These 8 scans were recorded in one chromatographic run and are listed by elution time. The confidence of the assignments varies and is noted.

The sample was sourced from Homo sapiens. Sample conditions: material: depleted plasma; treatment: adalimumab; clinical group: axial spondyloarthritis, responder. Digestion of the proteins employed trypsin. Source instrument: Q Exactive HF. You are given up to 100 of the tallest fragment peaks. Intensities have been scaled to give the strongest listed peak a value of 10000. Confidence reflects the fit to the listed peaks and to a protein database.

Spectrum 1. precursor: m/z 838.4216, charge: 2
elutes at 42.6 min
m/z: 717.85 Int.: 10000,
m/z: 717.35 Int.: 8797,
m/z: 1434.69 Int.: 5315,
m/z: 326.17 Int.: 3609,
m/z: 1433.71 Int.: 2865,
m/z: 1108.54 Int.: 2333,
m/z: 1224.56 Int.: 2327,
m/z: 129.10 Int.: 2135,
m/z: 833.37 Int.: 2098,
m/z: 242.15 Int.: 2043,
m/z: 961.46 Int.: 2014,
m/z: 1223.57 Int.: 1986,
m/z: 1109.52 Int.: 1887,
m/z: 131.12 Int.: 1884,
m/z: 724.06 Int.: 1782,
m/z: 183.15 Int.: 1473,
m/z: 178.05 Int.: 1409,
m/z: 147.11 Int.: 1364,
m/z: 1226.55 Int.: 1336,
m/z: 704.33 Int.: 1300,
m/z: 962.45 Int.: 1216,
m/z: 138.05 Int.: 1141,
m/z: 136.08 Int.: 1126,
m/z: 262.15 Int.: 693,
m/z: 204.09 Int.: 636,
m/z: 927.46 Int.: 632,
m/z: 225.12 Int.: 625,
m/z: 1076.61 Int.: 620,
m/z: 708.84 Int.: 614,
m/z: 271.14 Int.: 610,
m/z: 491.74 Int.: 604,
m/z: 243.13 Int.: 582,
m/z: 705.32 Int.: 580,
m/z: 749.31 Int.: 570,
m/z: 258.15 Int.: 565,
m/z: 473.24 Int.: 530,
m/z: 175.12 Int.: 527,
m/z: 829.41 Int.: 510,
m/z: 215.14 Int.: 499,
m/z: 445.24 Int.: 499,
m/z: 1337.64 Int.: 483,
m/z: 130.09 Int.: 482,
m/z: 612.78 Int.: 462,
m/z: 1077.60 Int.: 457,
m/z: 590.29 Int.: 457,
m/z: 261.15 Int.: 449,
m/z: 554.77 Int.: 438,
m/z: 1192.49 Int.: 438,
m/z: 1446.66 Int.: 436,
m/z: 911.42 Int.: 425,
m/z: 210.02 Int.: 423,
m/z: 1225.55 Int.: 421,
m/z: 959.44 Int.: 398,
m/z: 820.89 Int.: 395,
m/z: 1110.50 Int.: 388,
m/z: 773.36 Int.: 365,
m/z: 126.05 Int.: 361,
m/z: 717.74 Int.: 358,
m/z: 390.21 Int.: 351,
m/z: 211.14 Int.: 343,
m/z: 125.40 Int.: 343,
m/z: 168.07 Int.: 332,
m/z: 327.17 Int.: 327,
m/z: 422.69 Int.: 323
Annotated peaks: -
Best hit: no peptide assigned
Observed mass: 1674.829 Da

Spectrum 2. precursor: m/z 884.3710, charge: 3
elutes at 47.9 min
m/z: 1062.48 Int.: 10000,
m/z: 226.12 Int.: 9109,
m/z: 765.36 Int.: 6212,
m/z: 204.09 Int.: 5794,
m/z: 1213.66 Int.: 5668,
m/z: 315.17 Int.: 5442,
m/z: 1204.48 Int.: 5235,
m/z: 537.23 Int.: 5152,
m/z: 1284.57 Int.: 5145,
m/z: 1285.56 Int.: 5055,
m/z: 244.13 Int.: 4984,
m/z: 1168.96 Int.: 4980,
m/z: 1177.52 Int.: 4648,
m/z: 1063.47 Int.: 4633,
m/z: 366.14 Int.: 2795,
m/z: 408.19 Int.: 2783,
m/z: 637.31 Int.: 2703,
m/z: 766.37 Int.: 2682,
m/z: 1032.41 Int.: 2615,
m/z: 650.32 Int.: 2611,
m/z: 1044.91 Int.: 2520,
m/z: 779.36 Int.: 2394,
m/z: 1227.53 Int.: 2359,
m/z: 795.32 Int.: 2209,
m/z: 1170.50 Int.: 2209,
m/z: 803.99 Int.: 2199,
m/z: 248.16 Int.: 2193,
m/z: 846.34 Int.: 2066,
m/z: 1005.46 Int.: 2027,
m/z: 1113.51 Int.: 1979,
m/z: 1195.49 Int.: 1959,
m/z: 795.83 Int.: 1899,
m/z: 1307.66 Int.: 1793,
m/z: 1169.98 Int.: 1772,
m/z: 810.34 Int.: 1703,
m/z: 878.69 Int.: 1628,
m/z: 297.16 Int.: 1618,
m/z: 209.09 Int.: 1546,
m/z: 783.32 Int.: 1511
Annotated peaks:
226.12 b2-H2O
244.13 b2
248.16 y2
297.16 b3-H2O
315.17 b3
408.19 y3
537.23 y4
650.32 y5
779.36 y6
795.32 b14++
810.34 y14++
878.69 precursor-NH3+++
1005.46 y8
1032.41 b9
1044.91 y18++
1062.48 y9
1168.96 y20++
1195.49 y21-H2O++
1204.48 y21++
Best hit: DKATFGC(+57.02)HDGYSLDGPEEIEC(+57.02)TK plus a sodium ion in place of a proton (+21.982 Da), site not determined (high)
From protein: Beta-2-glycoprotein 1 (APOH, P02749); Observed mass: 2650.091 Da

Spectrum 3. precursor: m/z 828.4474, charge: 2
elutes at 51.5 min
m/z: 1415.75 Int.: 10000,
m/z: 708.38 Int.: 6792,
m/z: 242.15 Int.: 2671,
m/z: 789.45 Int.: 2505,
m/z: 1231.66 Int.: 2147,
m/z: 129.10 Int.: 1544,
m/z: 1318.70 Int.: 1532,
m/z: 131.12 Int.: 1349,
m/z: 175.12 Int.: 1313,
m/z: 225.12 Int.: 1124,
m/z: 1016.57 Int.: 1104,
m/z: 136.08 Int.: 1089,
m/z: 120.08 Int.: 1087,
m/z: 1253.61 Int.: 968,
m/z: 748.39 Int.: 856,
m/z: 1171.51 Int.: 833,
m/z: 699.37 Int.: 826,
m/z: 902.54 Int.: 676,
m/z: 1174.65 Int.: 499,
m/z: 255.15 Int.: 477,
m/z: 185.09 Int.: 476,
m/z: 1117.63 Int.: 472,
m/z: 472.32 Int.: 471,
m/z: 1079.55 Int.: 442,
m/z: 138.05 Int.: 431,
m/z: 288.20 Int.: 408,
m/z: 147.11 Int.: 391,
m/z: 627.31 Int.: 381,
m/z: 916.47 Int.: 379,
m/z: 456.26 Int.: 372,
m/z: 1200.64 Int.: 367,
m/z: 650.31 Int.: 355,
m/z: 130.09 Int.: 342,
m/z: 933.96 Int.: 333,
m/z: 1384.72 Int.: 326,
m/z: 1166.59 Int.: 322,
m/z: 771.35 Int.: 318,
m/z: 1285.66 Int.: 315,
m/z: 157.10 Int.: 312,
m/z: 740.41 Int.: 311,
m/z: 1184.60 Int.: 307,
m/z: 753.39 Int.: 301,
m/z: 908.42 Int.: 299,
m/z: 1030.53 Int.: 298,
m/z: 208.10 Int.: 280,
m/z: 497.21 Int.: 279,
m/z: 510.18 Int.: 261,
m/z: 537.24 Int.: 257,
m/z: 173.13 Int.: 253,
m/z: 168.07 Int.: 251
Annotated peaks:
120.08 F immonium
175.12 y1
255.15 y2-NH3
456.26 b4
740.41 y7
1030.53 b9
1200.64 y11
1285.66 b12
1384.72 b13
Best hit: ALRDFALQ(+0.98)NPSAVPR (high)
From protein: Insulin-like growth factor-binding protein complex acid labile subunit (IGFALS, P35858); Observed mass: 1654.880 Da; Stretches of unproven order: A1-D4, F5-Q8, P10-A12

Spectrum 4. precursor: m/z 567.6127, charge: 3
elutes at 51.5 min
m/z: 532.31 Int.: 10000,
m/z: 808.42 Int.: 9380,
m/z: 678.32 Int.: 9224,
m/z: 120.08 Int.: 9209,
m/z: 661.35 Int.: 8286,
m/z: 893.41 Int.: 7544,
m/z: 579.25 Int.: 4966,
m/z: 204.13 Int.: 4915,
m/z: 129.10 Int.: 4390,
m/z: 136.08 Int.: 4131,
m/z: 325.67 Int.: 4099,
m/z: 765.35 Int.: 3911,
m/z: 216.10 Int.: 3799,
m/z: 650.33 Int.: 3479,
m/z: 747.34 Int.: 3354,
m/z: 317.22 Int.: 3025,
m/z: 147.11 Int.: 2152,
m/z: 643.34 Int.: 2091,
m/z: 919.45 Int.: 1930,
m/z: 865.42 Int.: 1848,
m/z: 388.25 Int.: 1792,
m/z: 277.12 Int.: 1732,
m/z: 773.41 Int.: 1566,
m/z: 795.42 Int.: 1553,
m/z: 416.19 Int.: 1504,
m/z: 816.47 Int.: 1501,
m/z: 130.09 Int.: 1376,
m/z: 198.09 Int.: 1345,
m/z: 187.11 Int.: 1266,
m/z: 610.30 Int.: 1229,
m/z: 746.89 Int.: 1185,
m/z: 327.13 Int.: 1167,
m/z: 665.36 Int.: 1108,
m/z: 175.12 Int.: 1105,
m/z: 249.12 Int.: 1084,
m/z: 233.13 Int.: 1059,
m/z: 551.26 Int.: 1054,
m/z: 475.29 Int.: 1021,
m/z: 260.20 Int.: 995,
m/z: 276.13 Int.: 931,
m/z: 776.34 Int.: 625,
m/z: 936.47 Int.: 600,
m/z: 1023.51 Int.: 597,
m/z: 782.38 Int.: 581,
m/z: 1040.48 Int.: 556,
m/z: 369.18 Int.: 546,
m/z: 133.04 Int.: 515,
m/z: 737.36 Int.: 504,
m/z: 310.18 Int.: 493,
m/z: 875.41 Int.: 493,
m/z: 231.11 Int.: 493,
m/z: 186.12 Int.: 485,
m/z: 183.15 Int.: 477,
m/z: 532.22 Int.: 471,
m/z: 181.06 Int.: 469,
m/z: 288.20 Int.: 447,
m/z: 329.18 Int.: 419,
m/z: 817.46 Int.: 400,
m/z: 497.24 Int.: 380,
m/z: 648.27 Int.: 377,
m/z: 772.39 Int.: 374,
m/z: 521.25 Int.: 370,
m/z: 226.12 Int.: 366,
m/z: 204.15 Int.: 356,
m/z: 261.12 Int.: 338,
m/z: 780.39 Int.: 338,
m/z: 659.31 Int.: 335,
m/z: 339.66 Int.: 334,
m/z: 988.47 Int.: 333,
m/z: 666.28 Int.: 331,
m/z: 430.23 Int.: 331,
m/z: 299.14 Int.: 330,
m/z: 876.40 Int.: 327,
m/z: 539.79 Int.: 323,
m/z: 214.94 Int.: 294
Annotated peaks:
120.08 F immonium
129.10 y1-H2O
130.09 y1-NH3
136.08 Y immonium
147.11 y1
186.12 y2-H2O
187.11 y2-NH3
198.09 int(SQ-H2O)
204.13 y2
216.10 int(SQ)
249.12 int(FE-CO)
276.13 int(QF)
277.12 int(FE)
317.22 y3
329.18 int(GSAL)
339.66 b6++
388.25 y4
416.19 b4
475.29 y5
532.31 y6
551.26 a5
579.25 b5
643.34 y7-H2O
650.33 a6
661.35 y7
678.32 b6
737.36 a7
747.34 b7-H2O
765.35 b7
808.42 y8
865.42 a8
893.41 b8
919.45 y9-NH3
1023.51 y10
1040.48 b9
Best hit: SGRDYVSQFEGSALGK (very high)
From protein: Apolipoprotein A-I (APOA1, P02647); Observed mass: 1699.816 Da; Termini: one end was not made by the enzyme; Stretches of unproven order: S1-D4

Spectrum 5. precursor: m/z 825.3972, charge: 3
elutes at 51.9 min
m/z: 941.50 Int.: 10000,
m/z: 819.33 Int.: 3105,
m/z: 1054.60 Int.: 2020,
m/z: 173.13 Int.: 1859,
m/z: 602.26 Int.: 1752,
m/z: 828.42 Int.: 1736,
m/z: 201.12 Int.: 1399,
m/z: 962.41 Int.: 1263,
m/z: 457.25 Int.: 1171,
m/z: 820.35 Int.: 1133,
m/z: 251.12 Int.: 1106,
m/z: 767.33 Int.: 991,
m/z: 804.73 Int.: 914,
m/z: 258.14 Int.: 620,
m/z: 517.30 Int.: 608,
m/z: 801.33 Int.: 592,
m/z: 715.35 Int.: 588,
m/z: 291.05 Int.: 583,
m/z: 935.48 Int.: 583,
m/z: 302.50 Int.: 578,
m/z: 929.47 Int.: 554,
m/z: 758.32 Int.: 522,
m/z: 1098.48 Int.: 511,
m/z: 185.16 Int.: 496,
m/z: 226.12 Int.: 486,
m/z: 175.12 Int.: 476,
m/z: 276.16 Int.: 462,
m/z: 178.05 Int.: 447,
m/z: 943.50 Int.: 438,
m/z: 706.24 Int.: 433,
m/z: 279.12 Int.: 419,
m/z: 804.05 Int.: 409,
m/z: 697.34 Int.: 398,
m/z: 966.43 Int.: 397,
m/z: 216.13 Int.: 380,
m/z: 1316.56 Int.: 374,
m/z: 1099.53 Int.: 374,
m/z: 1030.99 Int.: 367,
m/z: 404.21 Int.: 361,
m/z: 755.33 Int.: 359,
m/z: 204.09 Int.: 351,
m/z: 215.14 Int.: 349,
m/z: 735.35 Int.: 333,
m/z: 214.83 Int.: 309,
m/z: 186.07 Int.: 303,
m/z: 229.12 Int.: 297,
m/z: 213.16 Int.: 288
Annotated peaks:
215.14 int(TL)
216.13 int(SK)
258.14 y2-H2O
276.16 y2
291.05 b2
404.21 y3
517.30 y4
602.26 int(PEC(+57.02)SK)
706.24 b6
755.33 b7-CH4SO
758.32 b13-H2O++
767.33 b13++
801.33 b7-H2O
819.33 b7
828.42 y14++
935.48 y16++
941.50 y8
1054.60 y9
Best hit: C(+39.99)M(+15.99)ADKTLPEC(+57.02)SKLPNNVLQEK (low)
Observed mass: 2473.170 Da

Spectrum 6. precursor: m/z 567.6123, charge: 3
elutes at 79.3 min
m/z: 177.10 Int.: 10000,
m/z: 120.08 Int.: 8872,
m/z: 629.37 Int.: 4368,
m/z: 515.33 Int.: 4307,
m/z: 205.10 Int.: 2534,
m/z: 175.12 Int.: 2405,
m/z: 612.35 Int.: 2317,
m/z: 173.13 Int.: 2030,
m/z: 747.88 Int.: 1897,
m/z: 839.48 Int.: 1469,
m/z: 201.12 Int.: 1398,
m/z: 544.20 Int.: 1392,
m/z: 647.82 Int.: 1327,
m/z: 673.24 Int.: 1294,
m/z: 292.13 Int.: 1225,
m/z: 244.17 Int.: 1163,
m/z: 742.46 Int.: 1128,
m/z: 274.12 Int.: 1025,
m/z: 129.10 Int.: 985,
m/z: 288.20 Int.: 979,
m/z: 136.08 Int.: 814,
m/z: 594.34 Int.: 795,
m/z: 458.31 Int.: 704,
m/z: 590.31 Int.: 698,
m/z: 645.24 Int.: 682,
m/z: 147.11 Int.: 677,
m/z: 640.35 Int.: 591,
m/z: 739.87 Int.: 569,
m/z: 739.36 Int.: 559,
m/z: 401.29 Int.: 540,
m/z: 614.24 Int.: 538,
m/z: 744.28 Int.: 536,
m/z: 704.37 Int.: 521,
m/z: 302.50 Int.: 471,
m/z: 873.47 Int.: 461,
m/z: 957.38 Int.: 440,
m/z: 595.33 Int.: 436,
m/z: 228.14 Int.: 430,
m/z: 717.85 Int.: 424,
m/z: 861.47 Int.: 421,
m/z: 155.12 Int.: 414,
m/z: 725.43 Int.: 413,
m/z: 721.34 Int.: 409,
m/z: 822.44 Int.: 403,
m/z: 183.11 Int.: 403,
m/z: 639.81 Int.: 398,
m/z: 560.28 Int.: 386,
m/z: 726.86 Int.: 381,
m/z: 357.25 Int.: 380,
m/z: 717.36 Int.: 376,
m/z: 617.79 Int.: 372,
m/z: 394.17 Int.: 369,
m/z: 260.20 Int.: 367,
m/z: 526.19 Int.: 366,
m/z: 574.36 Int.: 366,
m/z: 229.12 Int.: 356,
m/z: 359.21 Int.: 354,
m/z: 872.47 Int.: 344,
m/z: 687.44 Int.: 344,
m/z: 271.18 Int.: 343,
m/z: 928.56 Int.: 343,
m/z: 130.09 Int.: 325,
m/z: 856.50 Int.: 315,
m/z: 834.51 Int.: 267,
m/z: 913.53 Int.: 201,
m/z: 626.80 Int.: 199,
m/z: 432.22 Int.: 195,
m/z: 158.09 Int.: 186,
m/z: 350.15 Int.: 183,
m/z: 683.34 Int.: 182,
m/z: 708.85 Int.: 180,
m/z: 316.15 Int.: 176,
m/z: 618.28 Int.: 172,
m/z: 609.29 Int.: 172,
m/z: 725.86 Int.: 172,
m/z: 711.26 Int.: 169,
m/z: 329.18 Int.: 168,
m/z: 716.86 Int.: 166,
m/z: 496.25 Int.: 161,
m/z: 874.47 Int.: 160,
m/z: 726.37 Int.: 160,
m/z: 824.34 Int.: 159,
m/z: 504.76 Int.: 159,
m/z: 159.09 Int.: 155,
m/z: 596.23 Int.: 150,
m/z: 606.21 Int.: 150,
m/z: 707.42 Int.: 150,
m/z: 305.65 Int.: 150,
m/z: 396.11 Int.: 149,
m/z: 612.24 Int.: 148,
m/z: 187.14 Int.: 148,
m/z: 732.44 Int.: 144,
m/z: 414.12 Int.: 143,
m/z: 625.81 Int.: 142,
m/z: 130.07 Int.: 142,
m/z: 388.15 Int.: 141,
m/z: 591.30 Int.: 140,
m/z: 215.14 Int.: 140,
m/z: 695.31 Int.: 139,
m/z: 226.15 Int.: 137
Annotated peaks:
120.08 F immonium
158.09 y1-NH3
173.13 int(SL-CO)
175.12 y1
177.10 a2
183.11 int(SL-H2O)
201.12 int(SL)
205.10 b2
228.14 int(NL)
229.12 int(LD)
271.18 y2-NH3
274.12 b3-H2O
288.20 y2
292.13 b3
316.15 int(SLD)
329.18 int(TNL)
401.29 y3
458.31 y4
515.33 y5
612.35 y6-NH3
629.37 y6
639.81 y12-H2O++
673.24 b6
725.43 y7-NH3
739.87 y14-H2O++
742.46 y7
744.28 b7
839.48 y8-NH3
856.50 y8
Best hit: GFSLDEATNLNGGLLR with an aluminium ion in place of three protons (+23.958 Da); the site is not settled (high)
From protein: Inter-alpha-trypsin inhibitor heavy chain H1 (ITIH1, P19827); Observed mass: 1699.815 Da

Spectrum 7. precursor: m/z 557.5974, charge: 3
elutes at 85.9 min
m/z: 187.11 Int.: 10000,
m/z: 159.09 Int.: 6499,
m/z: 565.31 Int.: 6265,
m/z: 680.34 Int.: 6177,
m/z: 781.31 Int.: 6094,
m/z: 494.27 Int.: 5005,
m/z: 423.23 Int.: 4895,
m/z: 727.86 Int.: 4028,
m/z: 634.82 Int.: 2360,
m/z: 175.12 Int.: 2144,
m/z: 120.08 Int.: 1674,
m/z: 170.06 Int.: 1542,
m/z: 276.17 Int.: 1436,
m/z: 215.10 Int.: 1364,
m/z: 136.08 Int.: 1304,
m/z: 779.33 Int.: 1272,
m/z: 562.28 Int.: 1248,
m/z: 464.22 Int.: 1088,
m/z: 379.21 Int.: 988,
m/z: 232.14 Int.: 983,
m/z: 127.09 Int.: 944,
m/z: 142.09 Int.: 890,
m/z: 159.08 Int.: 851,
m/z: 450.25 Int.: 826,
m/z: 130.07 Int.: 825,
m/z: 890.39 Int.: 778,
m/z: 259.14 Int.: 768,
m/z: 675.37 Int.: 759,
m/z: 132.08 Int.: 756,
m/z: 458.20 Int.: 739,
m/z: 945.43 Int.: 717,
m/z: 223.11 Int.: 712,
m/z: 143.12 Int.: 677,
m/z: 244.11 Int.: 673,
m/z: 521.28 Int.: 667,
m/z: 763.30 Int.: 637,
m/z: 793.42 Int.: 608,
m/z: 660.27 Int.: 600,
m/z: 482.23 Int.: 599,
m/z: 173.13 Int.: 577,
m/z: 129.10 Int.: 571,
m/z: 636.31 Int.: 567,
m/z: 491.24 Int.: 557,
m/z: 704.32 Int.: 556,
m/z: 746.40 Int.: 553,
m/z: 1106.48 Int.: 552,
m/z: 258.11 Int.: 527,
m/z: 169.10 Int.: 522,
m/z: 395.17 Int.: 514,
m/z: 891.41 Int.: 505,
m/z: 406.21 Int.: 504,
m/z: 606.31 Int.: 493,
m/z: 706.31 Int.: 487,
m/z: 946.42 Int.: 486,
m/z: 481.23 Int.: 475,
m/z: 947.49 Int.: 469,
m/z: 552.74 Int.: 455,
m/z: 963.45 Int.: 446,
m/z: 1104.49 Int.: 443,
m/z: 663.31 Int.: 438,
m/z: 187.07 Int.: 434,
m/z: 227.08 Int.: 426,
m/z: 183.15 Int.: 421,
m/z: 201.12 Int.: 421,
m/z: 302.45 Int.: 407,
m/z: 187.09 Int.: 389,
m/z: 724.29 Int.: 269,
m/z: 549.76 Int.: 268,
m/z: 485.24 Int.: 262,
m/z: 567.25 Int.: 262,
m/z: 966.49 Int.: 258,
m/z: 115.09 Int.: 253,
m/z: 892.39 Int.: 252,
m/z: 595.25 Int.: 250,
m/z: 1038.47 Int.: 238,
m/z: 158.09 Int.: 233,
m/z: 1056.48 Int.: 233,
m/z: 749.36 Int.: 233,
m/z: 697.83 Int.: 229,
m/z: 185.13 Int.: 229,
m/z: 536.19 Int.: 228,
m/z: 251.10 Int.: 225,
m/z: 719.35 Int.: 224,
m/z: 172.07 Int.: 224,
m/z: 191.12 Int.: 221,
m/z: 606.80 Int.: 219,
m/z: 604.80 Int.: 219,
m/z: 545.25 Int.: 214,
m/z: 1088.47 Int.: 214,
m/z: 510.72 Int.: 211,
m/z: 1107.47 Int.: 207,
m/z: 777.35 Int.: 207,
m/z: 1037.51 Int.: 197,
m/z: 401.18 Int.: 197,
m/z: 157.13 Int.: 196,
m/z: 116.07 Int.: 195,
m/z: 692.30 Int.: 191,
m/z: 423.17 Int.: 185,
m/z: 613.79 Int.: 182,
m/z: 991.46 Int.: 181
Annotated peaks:
120.08 F immonium
158.09 y1-NH3
159.08 int(DA-CO)
159.09 W immonium
175.12 y1
187.07 int(DA)
187.11 a2
215.10 b2
244.11 int(WG)
258.11 int(DAA)
259.14 y2-NH3
276.17 y2
401.18 b3
406.21 y3-NH3
423.23 y3
458.20 b4
494.27 y4
565.31 y5
663.31 y6-NH3
680.34 y6
724.29 b6
763.30 b7-H2O
781.31 b7
793.42 y7
947.49 y9
1088.47 b10-H2O
1106.48 b10
Best hit: DVWGIEGPIDAAFTR plus an aluminium ion in place of three protons (+23.958 Da), site not determined (high)
From protein: Vitronectin (VTN, P04004); Observed mass: 1669.770 Da

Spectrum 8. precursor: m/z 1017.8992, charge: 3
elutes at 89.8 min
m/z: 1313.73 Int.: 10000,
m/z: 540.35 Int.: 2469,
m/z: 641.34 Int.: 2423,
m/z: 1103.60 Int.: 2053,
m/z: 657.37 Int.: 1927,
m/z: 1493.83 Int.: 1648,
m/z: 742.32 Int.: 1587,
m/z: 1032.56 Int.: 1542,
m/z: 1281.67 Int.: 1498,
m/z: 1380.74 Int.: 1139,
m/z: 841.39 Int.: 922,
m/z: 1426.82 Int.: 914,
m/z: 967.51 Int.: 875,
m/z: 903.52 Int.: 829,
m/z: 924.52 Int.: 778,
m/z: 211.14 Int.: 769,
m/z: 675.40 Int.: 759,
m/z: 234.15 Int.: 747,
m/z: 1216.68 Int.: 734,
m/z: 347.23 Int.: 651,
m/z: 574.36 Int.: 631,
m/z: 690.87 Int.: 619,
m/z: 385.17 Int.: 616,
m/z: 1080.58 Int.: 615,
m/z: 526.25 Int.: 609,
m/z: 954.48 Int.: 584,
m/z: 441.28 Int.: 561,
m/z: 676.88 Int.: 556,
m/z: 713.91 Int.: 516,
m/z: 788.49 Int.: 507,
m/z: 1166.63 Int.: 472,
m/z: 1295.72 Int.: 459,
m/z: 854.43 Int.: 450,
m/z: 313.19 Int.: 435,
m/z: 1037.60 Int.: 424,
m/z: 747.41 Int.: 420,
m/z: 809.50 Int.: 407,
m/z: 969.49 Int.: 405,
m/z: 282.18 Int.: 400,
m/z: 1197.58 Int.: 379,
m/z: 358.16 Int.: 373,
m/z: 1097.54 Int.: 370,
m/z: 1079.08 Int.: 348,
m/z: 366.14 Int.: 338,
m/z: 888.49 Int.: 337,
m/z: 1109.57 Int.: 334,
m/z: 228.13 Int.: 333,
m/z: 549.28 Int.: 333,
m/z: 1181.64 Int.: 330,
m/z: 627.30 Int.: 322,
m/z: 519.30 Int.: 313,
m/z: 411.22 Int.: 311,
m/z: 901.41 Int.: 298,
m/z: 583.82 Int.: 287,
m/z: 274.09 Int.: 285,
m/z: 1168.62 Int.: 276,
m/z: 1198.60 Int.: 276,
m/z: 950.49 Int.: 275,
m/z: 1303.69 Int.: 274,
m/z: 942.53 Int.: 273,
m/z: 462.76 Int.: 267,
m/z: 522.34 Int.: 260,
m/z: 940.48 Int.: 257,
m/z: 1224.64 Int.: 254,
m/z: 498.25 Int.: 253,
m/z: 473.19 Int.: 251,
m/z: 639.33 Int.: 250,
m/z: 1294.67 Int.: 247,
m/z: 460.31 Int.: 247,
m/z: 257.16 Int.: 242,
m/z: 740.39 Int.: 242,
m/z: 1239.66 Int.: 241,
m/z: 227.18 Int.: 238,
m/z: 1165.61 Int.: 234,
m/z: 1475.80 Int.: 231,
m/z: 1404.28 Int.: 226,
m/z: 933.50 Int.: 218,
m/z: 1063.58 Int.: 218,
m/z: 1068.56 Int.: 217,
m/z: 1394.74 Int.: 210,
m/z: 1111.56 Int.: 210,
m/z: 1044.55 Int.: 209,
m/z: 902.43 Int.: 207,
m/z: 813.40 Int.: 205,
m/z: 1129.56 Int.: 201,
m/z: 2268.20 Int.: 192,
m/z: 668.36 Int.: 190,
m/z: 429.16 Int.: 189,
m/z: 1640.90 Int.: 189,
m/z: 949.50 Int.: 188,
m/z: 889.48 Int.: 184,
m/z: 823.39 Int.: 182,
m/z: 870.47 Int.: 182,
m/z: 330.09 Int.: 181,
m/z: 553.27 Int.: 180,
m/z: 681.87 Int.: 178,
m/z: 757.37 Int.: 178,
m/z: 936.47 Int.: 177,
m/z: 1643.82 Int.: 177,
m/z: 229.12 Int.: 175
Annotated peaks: -
Best hit: unassigned
Observed mass: 3050.676 Da